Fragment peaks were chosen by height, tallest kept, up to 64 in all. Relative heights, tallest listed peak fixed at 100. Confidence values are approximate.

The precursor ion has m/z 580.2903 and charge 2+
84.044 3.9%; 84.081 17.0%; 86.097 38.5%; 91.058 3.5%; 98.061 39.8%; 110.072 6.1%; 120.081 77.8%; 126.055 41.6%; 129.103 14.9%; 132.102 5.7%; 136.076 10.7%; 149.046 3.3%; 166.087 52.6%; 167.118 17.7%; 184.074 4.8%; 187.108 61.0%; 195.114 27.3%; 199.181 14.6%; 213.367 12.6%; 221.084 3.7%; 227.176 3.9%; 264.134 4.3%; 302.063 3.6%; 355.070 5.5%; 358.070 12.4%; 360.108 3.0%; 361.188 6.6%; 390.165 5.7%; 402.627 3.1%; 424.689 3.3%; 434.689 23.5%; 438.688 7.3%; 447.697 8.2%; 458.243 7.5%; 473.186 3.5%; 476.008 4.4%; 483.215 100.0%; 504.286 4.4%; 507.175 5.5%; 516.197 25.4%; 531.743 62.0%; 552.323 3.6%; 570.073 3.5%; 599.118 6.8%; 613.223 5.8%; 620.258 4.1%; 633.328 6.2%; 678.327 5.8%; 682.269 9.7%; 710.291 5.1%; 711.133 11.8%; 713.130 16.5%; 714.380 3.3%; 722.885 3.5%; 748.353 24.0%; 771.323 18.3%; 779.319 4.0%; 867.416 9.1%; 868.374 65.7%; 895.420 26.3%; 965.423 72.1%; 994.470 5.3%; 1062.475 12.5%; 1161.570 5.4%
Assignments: 166.087 is y(1), 771.323 is y(6), 504.286 is b(4), 633.328 is b(5), 748.353 is b(6), 895.420 is b(7), 360.108 is int DED, 473.186 is int LDED, 507.175 is int DEDF, 84.044 is Imm-E-H2O, 84.081 is Imm-K-NH3, 86.097 is Imm-L/I, 120.081 is Imm-F
Best match: KFLDEDFVF 0.99
Modified residues: none
Molecular formula: C57H78N10O16
Precursor error: +5.4 ppm
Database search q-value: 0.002
From protein: Translation initiation factor eIF2 assembly protein (CDC123, O75794)
Protein positions: 224-232
Organism: Homo sapiens
Measured neutral mass: 1158.566 Da
Order taken from the database: K1-L3

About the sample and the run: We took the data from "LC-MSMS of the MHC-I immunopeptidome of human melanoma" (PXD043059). The material is from Homo sapiens. Conditions of this sample: extract: MHC class I immunoprecipitated peptides. Digestion protocol: none (no protease). Spectra were acquired on orbitrap.